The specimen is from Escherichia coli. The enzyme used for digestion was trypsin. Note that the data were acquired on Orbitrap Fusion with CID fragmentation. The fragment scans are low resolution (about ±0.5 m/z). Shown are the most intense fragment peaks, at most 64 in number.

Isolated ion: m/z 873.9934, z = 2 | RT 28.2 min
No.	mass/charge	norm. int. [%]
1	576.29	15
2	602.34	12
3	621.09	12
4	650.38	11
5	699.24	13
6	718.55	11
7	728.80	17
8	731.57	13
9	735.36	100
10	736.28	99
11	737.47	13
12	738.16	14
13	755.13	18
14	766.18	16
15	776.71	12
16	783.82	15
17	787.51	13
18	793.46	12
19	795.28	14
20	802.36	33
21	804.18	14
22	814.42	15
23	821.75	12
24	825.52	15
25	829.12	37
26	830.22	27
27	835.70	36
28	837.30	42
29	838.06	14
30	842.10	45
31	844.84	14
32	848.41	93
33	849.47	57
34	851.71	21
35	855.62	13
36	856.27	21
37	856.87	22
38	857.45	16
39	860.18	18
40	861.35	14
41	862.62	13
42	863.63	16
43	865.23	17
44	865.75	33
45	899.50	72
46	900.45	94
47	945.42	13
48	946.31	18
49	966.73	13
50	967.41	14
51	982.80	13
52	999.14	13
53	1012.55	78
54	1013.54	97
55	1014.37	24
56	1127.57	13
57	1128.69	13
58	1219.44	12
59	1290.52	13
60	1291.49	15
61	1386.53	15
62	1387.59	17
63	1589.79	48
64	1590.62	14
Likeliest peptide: (tmt)-NLYDLPPEEAK(tmt)
ID confidence: 0.99
Formula: C74[13C]8H129N15[15N]2O24; Calculated mass: 1745.9605 Da; Precursor error: +6.7 ppm; Intensity explained: 32%; Backbone bonds with an ion: 6 of 10; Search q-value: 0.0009; Protein's organism: Escherichia coli; Neutral mass: 1745.972 Da
Assignments:
735.36,b4
848.41,b5
1012.55,y7
899.50,y6
849.47,b5 isotope
802.36,y5
865.75,precursor-NH3^2
865.23,precursor-H2O^2
576.29,y3
1290.52,y9
1127.57,y8
945.42,b6
602.34,b3-H2O